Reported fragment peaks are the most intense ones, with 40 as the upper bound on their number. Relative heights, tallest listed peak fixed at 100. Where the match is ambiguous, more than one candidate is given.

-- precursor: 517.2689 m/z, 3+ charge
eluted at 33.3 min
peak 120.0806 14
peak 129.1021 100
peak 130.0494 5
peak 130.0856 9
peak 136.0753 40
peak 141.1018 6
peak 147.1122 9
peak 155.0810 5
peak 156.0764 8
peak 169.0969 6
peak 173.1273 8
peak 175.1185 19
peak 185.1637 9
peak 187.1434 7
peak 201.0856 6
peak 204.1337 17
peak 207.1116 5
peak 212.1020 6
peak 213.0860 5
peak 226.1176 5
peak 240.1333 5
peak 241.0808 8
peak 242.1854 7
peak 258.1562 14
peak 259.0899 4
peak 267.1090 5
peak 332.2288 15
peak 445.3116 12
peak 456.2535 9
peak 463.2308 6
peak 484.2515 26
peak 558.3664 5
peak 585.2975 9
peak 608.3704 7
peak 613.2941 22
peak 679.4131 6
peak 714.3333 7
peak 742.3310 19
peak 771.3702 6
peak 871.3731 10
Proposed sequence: RTPEEEEAYIKGK
Certainty: 99%
Modified residues: none | Order not shown by the fragments: R1-T2, P3-E4
Fragment ions: y1 +K at 147.1122, y2 +G at 204.1337, y3 +K at 332.2288, y4 +I at 445.3116, y5 +Y at 608.3704, y6 +A at 679.4131, b2 +RT at 258.1562, b4 +PE at 484.2515, b5 +E at 613.2941, b6 +E at 742.3310, b7 +E at 871.3731, y1-H2O at 129.1021, y1-NH3 at 130.0856, a4 at 456.2535, a5 at 585.2975, int(EA) at 201.0856, int(EE-H2O) at 241.0808, int(IK) at 242.1854, int(EE) at 259.0899, Y immonium at 136.0753

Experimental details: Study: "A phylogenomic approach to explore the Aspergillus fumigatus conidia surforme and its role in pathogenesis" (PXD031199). Conditions of this sample: material: conidial surface peptides (trypsin shaving); medium: potato dextrose agar. Protease for the digest: trypsin. Mass spectrometer: Q Exactive HF.